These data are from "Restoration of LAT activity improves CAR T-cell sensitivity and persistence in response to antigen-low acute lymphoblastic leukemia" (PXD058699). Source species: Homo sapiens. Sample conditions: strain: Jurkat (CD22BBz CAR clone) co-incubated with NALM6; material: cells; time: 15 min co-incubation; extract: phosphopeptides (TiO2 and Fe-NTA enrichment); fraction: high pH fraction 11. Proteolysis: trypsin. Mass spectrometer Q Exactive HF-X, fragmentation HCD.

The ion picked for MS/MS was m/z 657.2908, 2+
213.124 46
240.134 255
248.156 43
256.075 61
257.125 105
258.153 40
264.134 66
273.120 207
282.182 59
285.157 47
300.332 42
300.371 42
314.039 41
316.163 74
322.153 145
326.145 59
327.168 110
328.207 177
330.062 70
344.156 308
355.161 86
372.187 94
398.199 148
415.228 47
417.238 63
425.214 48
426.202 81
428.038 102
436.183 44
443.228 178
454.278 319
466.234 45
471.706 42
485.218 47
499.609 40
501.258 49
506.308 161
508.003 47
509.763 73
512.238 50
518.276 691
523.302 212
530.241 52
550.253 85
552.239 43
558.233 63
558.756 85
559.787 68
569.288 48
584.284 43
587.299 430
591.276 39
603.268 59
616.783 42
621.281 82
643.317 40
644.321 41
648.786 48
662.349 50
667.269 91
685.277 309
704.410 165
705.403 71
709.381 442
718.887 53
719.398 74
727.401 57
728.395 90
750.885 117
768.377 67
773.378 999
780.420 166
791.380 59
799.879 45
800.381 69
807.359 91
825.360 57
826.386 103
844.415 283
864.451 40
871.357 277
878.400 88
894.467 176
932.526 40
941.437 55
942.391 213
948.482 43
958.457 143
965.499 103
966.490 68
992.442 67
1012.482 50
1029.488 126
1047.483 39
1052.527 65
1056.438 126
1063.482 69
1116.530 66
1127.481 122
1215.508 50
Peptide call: VSANAWS(+79.97)PVM(+15.99)R (prob. 99%)
PTMs: phosphorylation on S7 and oxidation on M10
Molecular formula: C53H85N16O19PS
Calculated mass: 1312.5635 Da
Bond coverage: 7 of 10
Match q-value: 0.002
Source protein: Rho GTPase-activating protein 45 (ARHGAP45, Q92619)
Position in protein: 563-573
Taxon: Homo sapiens
Measured neutral mass: 1312.567 Da
Termini: one end was not made by the enzyme
Residues whose order the peaks leave open: V1-S2, P8-V9, M10-R11
Fragment assignments: 773.378: y6-H3PO4, 518.276: y4, 587.299: y5-H3PO4, 454.278: y4-CH4SO, 685.277: y5, 344.156: SANA internal, 844.415: y7-H3PO4, 871.357: y6, 240.134: b3-H2O, 942.391: y7, 273.120: SAN internal, 443.228: b5, 322.153: y2, 958.457: y8-H3PO4, 1029.488: y9-H3PO4, 1056.438: y8, 1127.481: y9, 257.125: ANA internal, 372.187: b4, 667.269: y5-H2O, 807.359: y6-CH4SO, 878.400: y7-CH4SO, 355.161: b4-NH3, 558.756: y10-H3PO4^2+, 621.281: y5-CH4SO, 426.202: b5-NH3, 1063.482: y9-CH4SO, 992.442: b9, 1116.530: y10-H3PO4, 501.258: y4-NH3, 425.214: b5-H2O, 648.786: p-NH3^2+, 436.183: y6^2+, 471.706: y7^2+